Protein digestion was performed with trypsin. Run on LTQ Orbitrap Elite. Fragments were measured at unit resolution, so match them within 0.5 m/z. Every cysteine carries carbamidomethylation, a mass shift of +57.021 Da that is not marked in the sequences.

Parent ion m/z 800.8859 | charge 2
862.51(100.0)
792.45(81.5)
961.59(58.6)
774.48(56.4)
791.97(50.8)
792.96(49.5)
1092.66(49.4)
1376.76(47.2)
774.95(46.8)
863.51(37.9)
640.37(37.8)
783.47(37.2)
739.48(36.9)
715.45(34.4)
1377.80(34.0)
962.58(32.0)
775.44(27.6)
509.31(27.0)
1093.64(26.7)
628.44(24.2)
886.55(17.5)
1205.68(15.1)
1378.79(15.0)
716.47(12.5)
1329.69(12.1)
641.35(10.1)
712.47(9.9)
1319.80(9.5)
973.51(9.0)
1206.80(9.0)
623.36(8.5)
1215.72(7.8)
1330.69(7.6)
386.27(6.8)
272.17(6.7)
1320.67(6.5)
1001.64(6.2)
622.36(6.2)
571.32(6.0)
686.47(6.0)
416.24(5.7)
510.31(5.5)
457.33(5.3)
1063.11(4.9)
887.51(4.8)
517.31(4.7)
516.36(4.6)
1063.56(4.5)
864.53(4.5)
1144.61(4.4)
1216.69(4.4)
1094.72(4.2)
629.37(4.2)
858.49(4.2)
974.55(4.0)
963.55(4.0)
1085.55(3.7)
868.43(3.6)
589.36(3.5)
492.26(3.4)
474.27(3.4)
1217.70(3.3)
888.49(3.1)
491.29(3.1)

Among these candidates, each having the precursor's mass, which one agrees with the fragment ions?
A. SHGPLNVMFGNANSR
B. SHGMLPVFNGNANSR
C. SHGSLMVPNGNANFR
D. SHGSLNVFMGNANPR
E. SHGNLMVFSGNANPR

E fits best. Number of matched b and y ions: 3 for A, 4 for B, 6 for C, 11 for D and 20 for E.

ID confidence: 99%
Labelled peaks:
y2 272.17
y3 386.27
y4 457.33
y5 571.32
y6 628.44
y7 715.45
y8 862.51
y9 961.59
y10 1092.66
y11 1205.68
y12 1319.80
y13 1376.76
b5 509.31
b6 640.37
b7 739.48
b8 886.55
b9 973.51
b11 1144.61
b12 1215.72
b13 1329.69
b5-H2O 491.29
b5-NH3 492.26
b6-H2O 622.36
b6-NH3 623.36
b8-H2O 868.43
a8 858.49
precursor-H2O^2 791.97
b5 isotope 510.31
y6 isotope 629.37
b6 isotope 641.35
y7 isotope 716.47
y8 isotope 863.51
b8 isotope 887.51
y9 isotope 962.58
b9 isotope 974.55
y10 isotope 1093.64
y11 isotope 1206.80
b12 isotope 1216.69
y12 isotope 1320.67
b13 isotope 1330.69
y13 isotope 1377.80